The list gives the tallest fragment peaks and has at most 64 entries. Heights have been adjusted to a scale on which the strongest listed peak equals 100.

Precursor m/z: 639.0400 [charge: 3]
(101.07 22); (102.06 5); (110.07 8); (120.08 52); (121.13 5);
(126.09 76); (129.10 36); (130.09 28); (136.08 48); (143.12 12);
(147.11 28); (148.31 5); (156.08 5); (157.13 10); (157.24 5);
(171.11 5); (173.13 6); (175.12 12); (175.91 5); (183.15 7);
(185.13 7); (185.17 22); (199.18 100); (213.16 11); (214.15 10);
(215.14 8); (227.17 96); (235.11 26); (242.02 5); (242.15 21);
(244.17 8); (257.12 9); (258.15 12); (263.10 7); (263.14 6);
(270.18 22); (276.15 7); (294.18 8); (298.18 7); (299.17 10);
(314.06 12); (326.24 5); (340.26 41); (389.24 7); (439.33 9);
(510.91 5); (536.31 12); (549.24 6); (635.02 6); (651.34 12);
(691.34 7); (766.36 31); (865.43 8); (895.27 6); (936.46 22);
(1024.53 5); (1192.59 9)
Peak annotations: 101.07 (imm. Q), 102.06 (imm. E), 120.08 (imm. F), 129.10 (a1+), 130.09 (y1-NH3+), 147.11 (y1+), 257.12 (internal AGQ), 258.15 (y2-H2O+), 270.18 (b2+), 276.15 (y2+), 299.17 (internal QAV), 326.24 (internal LLV), 340.26 (internal ILL), 389.24 (y3+), 439.33 (internal ILLV), 536.31 (y4+), 651.34 (y5+), 766.36 (y6+), 865.43 (y7+), 936.46 (y8+), 1192.59 (y11+)
Proposed peptide: (+43.01)-IILLVKAGQAVDDFIEK
How sure: 85%
Other contenders: none of these (prob. 15%)
Mods: carbamylation on the N-terminus
Calculated mass: 1914.0826 Da
Precursor mass error: +8.1 ppm
Intensity explained: 39%
Cleavages seen: 10 of 16
Protein's organism: Homo sapiens
Order not shown by the fragments: I1-I2, L3-K6, A7-Q9

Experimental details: The analysed material came from Homo sapiens. Recorded for this sample: material: ejaculated spermatozoa. For digestion, trypsin was used. Fragmentation type: HCD.